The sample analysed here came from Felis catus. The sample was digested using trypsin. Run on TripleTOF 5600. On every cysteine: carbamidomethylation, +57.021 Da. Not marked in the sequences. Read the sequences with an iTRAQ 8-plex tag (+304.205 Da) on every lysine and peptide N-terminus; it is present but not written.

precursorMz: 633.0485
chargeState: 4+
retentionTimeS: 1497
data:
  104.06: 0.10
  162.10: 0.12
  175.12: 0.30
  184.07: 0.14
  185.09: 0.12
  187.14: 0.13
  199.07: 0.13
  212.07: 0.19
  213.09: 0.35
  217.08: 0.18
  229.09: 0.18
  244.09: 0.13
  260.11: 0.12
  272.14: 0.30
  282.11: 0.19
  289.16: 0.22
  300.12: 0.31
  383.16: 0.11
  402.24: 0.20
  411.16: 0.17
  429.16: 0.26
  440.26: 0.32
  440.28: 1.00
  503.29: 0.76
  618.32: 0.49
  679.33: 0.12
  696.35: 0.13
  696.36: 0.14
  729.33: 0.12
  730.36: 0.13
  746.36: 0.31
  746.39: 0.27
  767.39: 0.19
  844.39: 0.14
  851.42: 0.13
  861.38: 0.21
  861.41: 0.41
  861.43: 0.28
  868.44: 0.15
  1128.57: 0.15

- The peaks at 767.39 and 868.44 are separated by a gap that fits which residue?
  Gap 101.05: threonine (T), residue mass 101.05.

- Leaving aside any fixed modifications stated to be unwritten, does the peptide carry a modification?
  No reportable modification.

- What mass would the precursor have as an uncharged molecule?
  With 1.00728 as the proton mass, (m/z − 1.00728) × 4 = 2528.165 Da.

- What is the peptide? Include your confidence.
  NNYATMQPDSEIDQDTINR (confidence 99%)

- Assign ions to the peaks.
  - imm M, 104.06
- y1, 175.12
- internal DQ, 244.09
- y2-NH3, 272.14
- y2, 289.16
- y3, 402.24
- y4, 503.29
- y5, 618.32
- b3-NH3, 679.33
- b3, 696.36
- y6, 746.39
- b4, 767.39
- y7-NH3, 844.39
- b5-NH3, 851.42
- y7, 861.41
- b5, 868.44

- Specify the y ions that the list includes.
  y1, y2, y3, y4, y5, y6 and y7.

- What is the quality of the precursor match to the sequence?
  The error is -4.2 ppm, given a calculated m/z of 633.0512.